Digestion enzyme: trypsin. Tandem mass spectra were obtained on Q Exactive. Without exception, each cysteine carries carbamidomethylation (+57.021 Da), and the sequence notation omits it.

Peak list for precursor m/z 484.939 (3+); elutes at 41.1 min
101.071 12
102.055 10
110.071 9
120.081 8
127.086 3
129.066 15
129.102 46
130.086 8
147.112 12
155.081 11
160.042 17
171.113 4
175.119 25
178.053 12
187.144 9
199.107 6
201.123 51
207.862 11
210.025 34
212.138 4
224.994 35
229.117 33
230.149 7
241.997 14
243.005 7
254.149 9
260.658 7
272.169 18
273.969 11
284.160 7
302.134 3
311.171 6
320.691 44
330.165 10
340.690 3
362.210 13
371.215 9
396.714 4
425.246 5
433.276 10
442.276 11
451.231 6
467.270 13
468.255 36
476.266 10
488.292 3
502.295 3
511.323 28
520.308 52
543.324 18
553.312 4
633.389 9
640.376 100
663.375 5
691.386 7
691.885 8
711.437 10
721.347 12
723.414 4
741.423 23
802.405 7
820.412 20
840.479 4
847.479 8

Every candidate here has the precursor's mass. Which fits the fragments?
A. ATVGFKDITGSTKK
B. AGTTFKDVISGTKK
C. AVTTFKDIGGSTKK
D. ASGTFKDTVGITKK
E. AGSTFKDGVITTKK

B, i.e. AGTTFKDVISGTKK. Matches among the b and y ions: 5 for A, 11 for B, 6 for C, 2 for D and 3 for E.

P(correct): 99%
Interpreted peaks: {"101.07": "a2", "120.08": "imm(F)", "129.07": "b2", "129.10": "y1-H2O", "130.09": "y1-NH3", "147.11": "y1", "260.66": "y5++", "433.28": "y4", "488.29": "y9++", "502.30": "y5-H2O", "520.31": "y5", "553.31": "y10-NH3++", "633.39": "y6", "691.39": "y13++", "691.89": "y13++ isotope", "721.35": "b7", "802.41": "b8-H2O", "820.41": "b8", "847.48": "y8"}